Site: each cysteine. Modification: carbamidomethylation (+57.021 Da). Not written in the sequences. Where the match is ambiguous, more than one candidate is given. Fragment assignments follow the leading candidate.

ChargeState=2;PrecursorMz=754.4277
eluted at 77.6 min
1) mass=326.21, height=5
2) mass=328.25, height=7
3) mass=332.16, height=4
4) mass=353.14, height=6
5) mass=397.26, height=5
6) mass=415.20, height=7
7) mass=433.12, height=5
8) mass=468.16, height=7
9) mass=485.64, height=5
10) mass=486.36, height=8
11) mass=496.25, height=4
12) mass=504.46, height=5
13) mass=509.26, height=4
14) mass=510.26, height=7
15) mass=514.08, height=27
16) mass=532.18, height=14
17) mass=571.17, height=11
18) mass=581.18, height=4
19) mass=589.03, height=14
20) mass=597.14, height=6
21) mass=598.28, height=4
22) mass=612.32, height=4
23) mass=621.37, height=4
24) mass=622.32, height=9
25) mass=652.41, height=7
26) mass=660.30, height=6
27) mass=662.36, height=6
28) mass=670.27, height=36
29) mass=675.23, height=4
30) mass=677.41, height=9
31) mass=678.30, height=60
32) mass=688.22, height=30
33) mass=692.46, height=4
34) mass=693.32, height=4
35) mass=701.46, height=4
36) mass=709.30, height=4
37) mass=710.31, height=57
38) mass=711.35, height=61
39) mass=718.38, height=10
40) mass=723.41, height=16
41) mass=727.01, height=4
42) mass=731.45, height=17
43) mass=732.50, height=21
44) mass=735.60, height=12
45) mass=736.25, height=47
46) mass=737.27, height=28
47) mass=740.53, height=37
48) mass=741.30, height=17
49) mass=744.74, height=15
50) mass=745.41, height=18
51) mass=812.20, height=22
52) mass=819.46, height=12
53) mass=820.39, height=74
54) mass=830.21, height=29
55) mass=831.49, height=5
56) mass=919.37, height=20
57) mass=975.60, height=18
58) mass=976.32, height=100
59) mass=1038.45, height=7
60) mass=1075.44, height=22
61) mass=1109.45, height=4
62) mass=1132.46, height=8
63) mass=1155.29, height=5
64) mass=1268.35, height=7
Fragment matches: y3 = 353.14, y4 = 468.16, y5 = 581.18, y6 = 678.30, y8 = 820.39, y9 = 919.37, y10 = 976.32, y11 = 1075.44, y13++ = 662.36, y14++ = 711.35, b3 = 332.16, b4 = 433.12, b5 = 532.18, b6 = 589.03, b7 = 688.22, b9 = 830.21, b12 = 1155.29, b13 = 1268.35, b4-H2O = 415.20, b5-H2O = 514.08, b6-H2O = 571.17, b7-H2O = 670.27, b9-H2O = 812.20, precursor-H2O++ = 745.41
Putative IDs:
- SPFTVGVAAPLDLSK[Label:13C(6)], 99%
PTMs: a heavy SILAC label on K15 | Chemical formula: C63[13C]6H112N16O21 | Calculated mass: 1506.8389 Da | Precursor error: +1.3 ppm | Share of listed intensity explained: 57% | Bonds covered: 12 of 14 | Protein match: Filamin-B (Flnb, Q80X90) | Position in protein: 932-946 | Observed mass: 1506.841 Da

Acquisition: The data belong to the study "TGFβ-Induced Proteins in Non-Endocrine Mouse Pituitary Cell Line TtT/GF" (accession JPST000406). Origin (species): Mus musculus. Sample details: strain: TtT/GF; material: cultured cells; silac mix: vehicle (light) and TGFβ (heavy); fraction: fraction 7. The proteins had been digested by trypsin. Source instrument: LTQ Orbitrap. Fragment m/z values are accurate only to about 0.5.